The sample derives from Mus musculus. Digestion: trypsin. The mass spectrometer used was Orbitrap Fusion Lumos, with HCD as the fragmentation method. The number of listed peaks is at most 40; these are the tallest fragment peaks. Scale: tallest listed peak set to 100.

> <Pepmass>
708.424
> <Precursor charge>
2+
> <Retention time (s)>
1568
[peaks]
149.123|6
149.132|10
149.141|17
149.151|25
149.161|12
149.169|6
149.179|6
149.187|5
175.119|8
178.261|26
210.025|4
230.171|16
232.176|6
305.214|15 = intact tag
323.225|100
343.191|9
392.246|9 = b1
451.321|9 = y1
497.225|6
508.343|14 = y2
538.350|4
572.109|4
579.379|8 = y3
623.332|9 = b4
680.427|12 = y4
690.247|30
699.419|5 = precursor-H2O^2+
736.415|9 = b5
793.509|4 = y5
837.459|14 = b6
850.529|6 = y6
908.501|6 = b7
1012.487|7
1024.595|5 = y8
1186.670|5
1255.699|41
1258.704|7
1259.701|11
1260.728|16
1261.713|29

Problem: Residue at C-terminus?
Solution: Lysine, written K.

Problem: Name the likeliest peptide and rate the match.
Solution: [TMTpro]-SSSGLTAGK[TMTpro], 99%

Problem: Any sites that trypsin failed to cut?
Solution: No missed sites.